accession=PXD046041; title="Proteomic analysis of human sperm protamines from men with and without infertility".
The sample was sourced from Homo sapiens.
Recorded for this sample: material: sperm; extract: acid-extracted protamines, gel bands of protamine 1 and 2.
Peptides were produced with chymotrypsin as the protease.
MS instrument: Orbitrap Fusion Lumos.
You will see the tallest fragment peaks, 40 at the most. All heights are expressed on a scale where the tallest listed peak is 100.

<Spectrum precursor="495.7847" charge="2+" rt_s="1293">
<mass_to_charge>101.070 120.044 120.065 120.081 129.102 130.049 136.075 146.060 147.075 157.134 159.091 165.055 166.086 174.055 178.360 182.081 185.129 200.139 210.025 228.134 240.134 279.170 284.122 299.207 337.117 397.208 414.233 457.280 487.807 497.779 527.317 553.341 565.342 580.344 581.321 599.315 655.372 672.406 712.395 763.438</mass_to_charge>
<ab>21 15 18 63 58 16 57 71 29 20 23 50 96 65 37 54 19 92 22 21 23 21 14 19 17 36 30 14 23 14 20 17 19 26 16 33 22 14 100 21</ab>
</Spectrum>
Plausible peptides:
- NIQKDLIF (confidence 60%)
- QVINSGLIF (confidence 40%)
The fragments do not clearly separate these candidates.
Observed mass: 989.555 Da
Peak identities under the best match: 101.070 immonium Q, 120.081 immonium F, 166.086 y1, 200.139 a2, 228.134 b2, 279.170 y2, 599.315 b5, 712.395 b6, 763.438 y6